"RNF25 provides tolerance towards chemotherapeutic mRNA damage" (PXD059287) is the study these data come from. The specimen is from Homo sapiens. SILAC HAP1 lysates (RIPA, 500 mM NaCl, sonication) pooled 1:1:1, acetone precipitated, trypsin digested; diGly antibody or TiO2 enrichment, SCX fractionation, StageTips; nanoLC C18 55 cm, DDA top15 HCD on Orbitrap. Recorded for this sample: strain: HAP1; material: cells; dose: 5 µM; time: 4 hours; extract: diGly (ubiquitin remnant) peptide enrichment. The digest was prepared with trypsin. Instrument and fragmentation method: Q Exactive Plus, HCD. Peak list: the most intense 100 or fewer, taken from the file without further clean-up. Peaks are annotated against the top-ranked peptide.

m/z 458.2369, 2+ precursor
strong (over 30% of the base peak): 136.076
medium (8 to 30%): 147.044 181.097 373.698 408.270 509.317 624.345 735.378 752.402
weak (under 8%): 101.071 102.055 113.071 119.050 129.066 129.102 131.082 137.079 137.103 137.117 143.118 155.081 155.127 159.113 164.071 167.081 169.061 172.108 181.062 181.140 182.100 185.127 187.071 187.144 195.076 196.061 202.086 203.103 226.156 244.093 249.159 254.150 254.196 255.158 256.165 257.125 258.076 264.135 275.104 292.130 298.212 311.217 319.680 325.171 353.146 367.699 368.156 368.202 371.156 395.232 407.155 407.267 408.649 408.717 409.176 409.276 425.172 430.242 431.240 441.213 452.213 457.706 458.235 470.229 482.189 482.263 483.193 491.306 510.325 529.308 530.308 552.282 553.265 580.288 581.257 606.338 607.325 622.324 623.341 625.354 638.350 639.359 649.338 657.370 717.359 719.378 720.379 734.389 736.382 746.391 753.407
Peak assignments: 101.07 (immonium Q), 136.08 (immonium Y), 137.08 (immonium Y isotope), 137.12 (y1-H2O+), 155.08 (int(PG)), 155.13 (y1+), 244.09 (int(QD)), 254.15 (int(PGV)), 254.20 (y2+), 264.14 (a2+), 275.10 (b2-NH3+), 292.13 (b2+), 311.22 (y3+), 367.70 (y7-H2O++), 368.20 (y7-H2O++ isotope), 371.16 (int(DTPG)), 407.16 (b3+), 408.27 (y4+), 458.24 (parent++), 491.31 (y5-H2O+), 509.32 (y5+), 510.33 (y5+ isotope), 606.34 (y6-H2O+), 624.35 (y6+), 625.35 (y6+ isotope), 734.39 (y7-H2O+), 735.38 (y7-NH3+), 736.38 (y7-NH3+ isotope), 752.40 (y7+), 753.41 (y7+ isotope)
Top hit: YQDTPGVK[Label:13C(6)15N(2)] - 99%
Molecular formula: C34[13C]6H62N8[15N]2O14
Monoisotopic mass: 914.4589 Da
Species: Homo sapiens
Order not shown by the fragments: none